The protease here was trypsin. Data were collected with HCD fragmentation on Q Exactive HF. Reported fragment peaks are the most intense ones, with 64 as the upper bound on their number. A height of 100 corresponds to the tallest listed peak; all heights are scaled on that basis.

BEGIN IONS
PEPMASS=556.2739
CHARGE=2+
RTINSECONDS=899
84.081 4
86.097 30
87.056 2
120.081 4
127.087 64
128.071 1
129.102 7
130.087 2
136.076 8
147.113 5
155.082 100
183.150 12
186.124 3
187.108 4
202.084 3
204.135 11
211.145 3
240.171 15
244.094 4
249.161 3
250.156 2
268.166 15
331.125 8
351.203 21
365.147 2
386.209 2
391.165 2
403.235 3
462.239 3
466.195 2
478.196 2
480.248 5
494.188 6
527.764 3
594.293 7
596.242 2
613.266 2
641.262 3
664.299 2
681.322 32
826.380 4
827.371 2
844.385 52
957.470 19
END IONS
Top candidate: GPIYSNEFGK
Estimated confidence: secure, 99%
PTMs: none | Chemical formula: C51H74N12O16 | Monoisotopic mass: 1110.5346 Da | Explained intensity: 96% | Bond coverage: 9 of 9 | Observed mass: 1110.533 Da
Peak assignments: 84.081 [Imm-K-NH3] | 86.097 [Imm-L/I] | 87.056 [Imm-N] | 120.081 [Imm-F] | 127.087 [a2] | 129.102 [y1-H2O] | 130.087 [y1-NH3] | 136.076 [Imm-Y] | 147.113 [y1] | 155.082 [b2] | 183.150 [int PI-CO] | 186.124 [y2-H2O] | 187.108 [y2-NH3] | 202.084 [int SN] | 204.135 [y2] | 211.145 [int PI] | 240.171 [a3] | 244.094 [int NE] | 250.156 [b3-H2O] | 268.166 [b3] | 331.125 [int SNE] | 351.203 [y3] | 365.147 [int YSN] | 391.165 [int NEF] | 462.239 [y4-H2O] | 478.196 [int SNEF] | 480.248 [y4] | 494.188 [int YSNE] | 527.764 [y9^2] | 594.293 [y5] | 664.299 [y6-NH3] | 681.322 [y6] | 826.380 [y7-H2O] | 844.385 [y7] | 957.470 [y8]